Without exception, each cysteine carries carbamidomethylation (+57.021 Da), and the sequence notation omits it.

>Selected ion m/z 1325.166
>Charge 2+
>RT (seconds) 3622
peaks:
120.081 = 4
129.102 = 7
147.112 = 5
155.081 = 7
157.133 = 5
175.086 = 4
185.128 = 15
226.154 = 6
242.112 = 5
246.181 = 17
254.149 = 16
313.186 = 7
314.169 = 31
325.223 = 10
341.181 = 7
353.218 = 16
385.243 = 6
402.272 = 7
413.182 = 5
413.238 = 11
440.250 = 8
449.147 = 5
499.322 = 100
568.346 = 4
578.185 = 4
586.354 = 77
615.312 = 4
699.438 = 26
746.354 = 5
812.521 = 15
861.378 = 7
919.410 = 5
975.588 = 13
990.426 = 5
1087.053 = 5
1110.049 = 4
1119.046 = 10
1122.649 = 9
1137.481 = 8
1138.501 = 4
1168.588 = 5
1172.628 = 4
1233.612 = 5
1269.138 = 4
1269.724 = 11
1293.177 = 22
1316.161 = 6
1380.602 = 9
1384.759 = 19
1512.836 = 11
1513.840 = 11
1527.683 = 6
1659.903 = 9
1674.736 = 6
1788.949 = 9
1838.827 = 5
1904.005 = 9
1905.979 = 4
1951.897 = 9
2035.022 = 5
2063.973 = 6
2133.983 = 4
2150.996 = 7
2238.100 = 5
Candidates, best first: {"LAEVWM[Oxidation]DEFKDFFYIISPGVVK": "80%", "LAEVW[Oxidation]MDEFKDFFYIISPGVVK": "15%"}
Protein: Polypeptide N-acetylgalactosaminyltransferase 13 (GALNT13, Q8IUC8)
Position in protein: 368-389
Protein's organism: Homo sapiens
Observed mass: 2648.317 Da
Assigned peaks, assuming the first: immonium F (120.081); y1-H2O (129.102); y1 (147.112); int. PG (155.081); a2 (157.133); b2 (185.128); int. SPG (242.112); y2 (246.181); int. PGV (254.149); b3 (314.169); int. SPGV (341.181); int. PGVV (353.218); y4-NH3 (385.243); y4 (402.272); b4 (413.238); int. WM[Oxidation]D (449.147); y5 (499.322); y6-H2O (568.346); int. WM[Oxidation]DE (578.185); y6 (586.354); y7 (699.438); b6 (746.354); y8 (812.521); b7 (861.378); b14++ (919.410); y9 (975.588); b8 (990.426); y18-CH4SO++ (1087.053); y18-H2O++ (1110.049); y18++ (1119.046); y10 (1122.649); b9 (1137.481); y19++ (1168.588); y11 (1269.724); precursor-H2O++ (1316.161); b11 (1380.602); y12 (1384.759); y13 (1512.836); y13 13C (1513.840); b12 (1527.683); y14 (1659.903); b13 (1674.736); y15 (1788.949); y16 (1904.005); b16 (2063.973); b17-NH3 (2133.983); b17 (2150.996)

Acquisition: Sample: Homo sapiens. The protein sample was treated with trypsin for digestion. The fragments were produced by HCD.